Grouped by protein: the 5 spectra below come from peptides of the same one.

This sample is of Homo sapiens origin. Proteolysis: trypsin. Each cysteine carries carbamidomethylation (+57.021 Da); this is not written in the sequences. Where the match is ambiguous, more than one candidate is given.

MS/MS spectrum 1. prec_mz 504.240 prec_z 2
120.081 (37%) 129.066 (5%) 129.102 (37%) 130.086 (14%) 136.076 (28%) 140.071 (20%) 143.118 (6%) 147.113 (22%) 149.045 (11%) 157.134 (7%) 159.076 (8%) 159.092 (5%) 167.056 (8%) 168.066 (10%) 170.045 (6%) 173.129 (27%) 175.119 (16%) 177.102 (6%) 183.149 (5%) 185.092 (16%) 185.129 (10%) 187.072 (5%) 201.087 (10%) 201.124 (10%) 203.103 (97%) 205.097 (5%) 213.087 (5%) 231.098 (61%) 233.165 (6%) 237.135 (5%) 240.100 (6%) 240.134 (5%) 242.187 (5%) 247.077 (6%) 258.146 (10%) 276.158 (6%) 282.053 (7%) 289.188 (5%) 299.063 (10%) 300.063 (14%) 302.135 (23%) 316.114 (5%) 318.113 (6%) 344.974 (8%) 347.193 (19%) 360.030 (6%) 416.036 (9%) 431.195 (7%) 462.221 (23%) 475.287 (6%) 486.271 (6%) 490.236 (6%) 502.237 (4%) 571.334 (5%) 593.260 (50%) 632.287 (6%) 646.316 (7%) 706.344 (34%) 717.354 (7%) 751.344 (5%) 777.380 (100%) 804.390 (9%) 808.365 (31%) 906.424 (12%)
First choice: TEALMDAQ(+0.98)K - 99%
Labelled peaks: 129.102 y1-H2O, 130.086 y1-NH3, 147.113 y1, 157.134 internal AL-CO, 159.076 internal DA-CO, 185.129 internal AL, 187.072 internal DA, 201.087 internal EA, 203.103 a2, 213.087 b2-H2O, 231.098 b2, 247.077 internal MD, 258.146 y2-H2O, 276.158 y2, 302.135 b3, 316.114 internal DAQ(+0.98), 318.113 internal MDA, 347.193 y3, 431.195 internal ALMD, 462.221 y4, 593.260 y5, 706.344 y6, 777.380 y7, 906.424 y8

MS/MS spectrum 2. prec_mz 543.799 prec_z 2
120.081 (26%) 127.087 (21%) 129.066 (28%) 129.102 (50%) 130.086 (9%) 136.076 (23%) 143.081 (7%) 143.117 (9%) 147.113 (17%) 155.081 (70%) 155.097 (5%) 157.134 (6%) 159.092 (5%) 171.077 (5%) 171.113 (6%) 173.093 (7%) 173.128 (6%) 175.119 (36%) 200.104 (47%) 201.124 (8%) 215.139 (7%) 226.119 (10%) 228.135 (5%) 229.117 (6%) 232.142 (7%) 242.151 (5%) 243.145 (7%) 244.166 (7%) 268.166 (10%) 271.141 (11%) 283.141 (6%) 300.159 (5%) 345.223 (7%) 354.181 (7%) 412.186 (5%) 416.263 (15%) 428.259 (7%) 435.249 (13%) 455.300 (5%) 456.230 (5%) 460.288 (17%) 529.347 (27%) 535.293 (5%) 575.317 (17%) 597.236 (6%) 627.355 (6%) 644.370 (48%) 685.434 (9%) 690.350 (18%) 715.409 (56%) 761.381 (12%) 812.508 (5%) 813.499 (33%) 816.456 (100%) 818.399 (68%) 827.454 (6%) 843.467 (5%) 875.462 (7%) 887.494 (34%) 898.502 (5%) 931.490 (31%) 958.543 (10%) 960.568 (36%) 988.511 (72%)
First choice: GAAATADLALGR - 99%
Labelled peaks: 129.066 b2, 175.119 y1, 200.104 b3, 232.142 y2, 242.151 internal ALG, 243.145 a4, 271.141 b4, 345.223 y3, 354.181 b5-H2O, 416.263 y4, 435.249 y9-H2O^2+, 529.347 y5, 535.293 parent-NH3^2+, 627.355 y6-NH3, 644.370 y6, 715.409 y7, 816.456 y8, 887.494 y9, 958.543 y10

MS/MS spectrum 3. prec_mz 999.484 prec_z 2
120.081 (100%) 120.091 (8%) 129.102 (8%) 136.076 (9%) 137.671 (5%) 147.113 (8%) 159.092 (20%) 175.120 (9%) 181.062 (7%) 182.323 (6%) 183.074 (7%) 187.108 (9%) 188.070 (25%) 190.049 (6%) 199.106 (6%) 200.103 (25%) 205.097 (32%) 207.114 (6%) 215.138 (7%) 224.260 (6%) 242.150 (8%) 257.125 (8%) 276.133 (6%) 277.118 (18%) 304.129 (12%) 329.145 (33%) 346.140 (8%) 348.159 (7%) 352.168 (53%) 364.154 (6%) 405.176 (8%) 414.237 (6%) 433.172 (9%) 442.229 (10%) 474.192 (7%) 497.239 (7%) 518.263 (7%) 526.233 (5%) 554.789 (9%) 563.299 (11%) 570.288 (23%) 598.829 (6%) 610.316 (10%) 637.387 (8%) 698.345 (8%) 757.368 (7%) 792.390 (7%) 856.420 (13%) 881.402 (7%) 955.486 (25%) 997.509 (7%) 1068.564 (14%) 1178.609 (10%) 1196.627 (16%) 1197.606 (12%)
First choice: AQELQQTGVLGAFESSFW - 99%
Labelled peaks: 120.081 imm F, 159.092 imm W, 183.074 b2-NH3, 200.103 b2, 205.097 y1, 242.150 internal LQ, 257.125 internal QQ, 276.133 internal GAF, 277.118 internal FE, 329.145 b3, 352.168 y2, 405.176 internal GAFE, 414.237 a4, 442.229 b4, 526.233 y4, 570.288 b5, 698.345 b6, 856.420 b8, 955.486 b9, 1068.564 b10, 1178.609 b12-H2O, 1196.627 b12

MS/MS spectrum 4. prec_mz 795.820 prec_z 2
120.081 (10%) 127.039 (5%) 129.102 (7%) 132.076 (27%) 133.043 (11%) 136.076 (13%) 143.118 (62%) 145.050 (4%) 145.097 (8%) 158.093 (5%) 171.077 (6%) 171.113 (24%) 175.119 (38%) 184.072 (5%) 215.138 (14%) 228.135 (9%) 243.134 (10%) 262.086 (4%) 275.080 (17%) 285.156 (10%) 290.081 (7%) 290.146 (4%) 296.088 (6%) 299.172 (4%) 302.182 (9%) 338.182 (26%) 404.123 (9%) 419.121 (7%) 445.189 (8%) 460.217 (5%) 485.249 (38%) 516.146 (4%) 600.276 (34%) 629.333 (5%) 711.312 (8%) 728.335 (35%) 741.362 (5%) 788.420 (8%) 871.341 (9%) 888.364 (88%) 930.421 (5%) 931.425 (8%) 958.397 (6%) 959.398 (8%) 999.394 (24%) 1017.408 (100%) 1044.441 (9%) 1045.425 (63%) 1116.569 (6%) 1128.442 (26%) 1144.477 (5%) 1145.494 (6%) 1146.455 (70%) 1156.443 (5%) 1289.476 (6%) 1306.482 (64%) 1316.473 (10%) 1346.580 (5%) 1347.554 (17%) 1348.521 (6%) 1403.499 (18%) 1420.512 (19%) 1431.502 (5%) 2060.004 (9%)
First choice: GLNCEQ(+0.98)CQDFYR - 99%
Labelled peaks: 120.081 imm F, 133.043 imm C(cam), 136.076 imm Y, 143.118 a2, 158.093 y1-NH3, 171.113 b2, 175.119 y1, 228.135 internal LN, 262.086 internal CE-CO, 275.080 internal NC, 285.156 b3, 290.081 internal CE, 338.182 y2, 404.123 internal NCE, 419.121 internal CEQ(+0.98), 445.189 b4, 485.249 y3, 600.276 y4, 711.312 y5-NH3, 728.335 y5, 871.341 y6-NH3, 888.364 y6, 999.394 y7-H2O, 1017.408 y7, 1128.442 y8-H2O, 1146.455 y8, 1306.482 y9, 1403.499 y10-NH3, 1420.512 y10

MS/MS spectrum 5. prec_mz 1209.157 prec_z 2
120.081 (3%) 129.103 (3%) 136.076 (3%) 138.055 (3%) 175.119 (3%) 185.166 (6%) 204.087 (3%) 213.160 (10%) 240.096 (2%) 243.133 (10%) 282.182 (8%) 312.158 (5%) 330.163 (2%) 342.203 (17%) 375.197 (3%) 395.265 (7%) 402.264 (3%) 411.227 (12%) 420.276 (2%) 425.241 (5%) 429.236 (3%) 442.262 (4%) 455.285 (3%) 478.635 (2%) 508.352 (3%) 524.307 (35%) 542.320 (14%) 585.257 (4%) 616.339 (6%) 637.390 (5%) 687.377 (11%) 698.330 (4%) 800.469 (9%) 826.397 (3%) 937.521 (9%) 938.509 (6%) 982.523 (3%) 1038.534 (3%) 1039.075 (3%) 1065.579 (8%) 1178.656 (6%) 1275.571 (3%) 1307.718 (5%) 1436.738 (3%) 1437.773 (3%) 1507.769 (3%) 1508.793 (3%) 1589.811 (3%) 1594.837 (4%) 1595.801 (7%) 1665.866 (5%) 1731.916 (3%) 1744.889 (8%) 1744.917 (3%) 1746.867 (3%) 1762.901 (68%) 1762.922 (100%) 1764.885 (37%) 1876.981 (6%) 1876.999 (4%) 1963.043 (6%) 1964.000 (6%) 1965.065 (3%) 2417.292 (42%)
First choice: VLELSIPASAEQ(+0.98)IQHLAGAIAER - 99%
Labelled peaks: 175.119 y1, 185.166 a2, 213.160 b2, 243.133 internal LE, 282.182 internal IPA, 312.158 internal ELS-H2O, 330.163 internal ELS, 342.203 b3, 375.197 y3, 455.285 b4, 524.307 b5-H2O, 542.320 b5, 616.339 y6, 637.390 b6-H2O, 687.377 y7, 800.469 y8, 937.521 y9, 938.509 y18^2+, 1065.579 y10, 1178.656 y11, 1307.718 y12, 1436.738 y13, 1507.769 y14, 1594.837 y15, 1665.866 y16, 1744.889 y17-H2O, 1762.901 y17, 1963.043 y19, 2417.292 parent

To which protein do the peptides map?
Laminin subunit beta-2 (LAMB2, P55268).